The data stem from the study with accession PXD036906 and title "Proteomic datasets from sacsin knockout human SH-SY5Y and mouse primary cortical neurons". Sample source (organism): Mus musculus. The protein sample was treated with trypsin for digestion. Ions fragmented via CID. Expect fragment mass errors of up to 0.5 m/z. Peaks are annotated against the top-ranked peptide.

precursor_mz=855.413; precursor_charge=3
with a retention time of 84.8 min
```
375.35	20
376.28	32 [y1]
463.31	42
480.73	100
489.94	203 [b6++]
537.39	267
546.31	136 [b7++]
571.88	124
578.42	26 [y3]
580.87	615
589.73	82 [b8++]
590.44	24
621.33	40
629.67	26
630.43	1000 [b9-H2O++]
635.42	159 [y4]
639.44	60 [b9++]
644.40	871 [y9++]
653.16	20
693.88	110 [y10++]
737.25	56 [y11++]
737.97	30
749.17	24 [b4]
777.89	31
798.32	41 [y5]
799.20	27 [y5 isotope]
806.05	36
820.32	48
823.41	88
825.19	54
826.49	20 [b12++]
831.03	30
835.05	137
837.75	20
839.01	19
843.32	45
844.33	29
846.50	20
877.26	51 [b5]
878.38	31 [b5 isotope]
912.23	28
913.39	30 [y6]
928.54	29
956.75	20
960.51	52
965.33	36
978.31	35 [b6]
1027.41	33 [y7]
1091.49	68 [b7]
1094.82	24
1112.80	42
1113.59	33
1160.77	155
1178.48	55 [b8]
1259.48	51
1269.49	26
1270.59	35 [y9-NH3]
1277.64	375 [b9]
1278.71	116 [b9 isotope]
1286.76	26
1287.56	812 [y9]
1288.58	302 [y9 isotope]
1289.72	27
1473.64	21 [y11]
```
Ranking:
- [+229.1629]-TC[+57.0215]EEQTLSVPYNDYGDSK[+229.1629]	confident
Formula: C104[13C]8H172N24[15N]2O40S
Intensity explained: 67%
Backbone bonds with an ion: 12 of 17
Source protein: Astrotactin-1 (Astn1, Q61137)
Species: Mus musculus
Neutral mass: 2563.217 Da
Order not fixed by the main ion series: T1-E4, P10-Y11, D16-S17